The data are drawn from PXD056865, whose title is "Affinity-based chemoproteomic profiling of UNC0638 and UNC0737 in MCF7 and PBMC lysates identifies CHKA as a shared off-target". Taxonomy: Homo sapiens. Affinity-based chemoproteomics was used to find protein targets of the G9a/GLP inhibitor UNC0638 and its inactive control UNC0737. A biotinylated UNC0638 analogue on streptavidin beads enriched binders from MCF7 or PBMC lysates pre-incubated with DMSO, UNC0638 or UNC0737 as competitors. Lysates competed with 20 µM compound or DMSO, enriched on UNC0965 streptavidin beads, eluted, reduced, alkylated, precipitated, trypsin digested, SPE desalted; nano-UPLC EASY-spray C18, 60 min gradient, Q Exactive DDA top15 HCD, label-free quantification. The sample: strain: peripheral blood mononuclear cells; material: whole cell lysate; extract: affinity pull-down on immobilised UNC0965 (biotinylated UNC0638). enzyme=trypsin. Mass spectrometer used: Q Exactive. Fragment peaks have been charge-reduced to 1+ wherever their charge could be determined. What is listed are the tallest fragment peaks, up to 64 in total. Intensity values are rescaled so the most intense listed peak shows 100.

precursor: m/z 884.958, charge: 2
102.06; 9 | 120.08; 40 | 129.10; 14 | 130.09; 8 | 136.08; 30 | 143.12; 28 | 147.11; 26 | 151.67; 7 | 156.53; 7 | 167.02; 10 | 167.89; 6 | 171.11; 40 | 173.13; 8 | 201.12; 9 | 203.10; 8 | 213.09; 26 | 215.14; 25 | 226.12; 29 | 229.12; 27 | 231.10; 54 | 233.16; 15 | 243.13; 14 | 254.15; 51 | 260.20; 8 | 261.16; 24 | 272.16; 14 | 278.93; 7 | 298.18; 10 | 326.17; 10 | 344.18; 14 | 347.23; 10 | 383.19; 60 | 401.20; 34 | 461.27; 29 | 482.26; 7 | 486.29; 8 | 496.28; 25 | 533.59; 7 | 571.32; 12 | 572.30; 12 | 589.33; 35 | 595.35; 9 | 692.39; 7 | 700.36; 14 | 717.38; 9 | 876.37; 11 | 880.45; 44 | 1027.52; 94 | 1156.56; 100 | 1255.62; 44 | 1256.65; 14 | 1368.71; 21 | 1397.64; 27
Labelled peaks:
147.11  y(1) +K
260.20  y(2) +L
347.23  y(3) +S
461.27  y(4) +N
589.33  y(5) +Q
717.38  y(6) +Q
880.45  y(7) +Y
1027.52  y(8) +F
1156.56  y(9) +E
1255.62  y(10) +V
1368.71  y(11) +L
171.11  b(2) +GL
272.16  b(3) +T
401.20  b(4) +E
129.10  y(1)-18
130.09  y(1)-17
571.32  y(5)-18
572.30  y(5)-17
700.36  y(6)-17
254.15  b(3)-18
383.19  b(4)-18
496.28  b(5)-18
595.35  b(6)-18
143.12  a(2)
173.13  int. SL-28
201.12  int. SL
203.10  int. TE-28
213.09  int. TE-18
215.14  int. LT
229.12  int. VE
231.10  int. TE
243.13  int. EL
326.17  int. LTE-18
344.18  int. LTE
102.06  immonium E
120.08  immonium F
136.08  immonium Y
Leading candidate: GLTELVEFYQQNSLK [secure]
Molecular formula: C80H125N19O26 | Share of listed intensity explained: 84% | Protein's organism: Homo sapiens | Residues whose order the peaks leave open: G1-L2